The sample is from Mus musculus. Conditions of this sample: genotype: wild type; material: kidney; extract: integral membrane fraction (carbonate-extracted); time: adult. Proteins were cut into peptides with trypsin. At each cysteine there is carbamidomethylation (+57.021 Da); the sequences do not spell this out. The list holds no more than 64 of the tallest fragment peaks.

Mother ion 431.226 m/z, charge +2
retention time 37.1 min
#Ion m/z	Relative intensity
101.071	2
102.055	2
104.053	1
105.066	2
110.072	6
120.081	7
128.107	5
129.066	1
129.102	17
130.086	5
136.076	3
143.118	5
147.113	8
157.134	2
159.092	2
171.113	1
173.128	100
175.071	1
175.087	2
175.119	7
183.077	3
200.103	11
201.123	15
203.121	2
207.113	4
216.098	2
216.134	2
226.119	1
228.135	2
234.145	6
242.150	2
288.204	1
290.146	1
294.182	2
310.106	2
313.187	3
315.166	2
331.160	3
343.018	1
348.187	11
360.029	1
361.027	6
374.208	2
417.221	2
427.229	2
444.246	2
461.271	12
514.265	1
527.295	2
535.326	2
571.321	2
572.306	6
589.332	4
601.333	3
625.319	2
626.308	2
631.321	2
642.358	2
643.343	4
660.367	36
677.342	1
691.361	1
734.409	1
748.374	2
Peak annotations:
- y1 +R, 175.119
- y2 +D, 290.146
- y5 +KLE, 660.367
- b5, 572.306
- y4-H2O, 514.265
- y5-H2O, 642.358
- y5-NH3, 643.343
- imm E, 102.055
Shortlist:
- SNKLEDR | 45%
Precursor neutral mass: 860.437 Da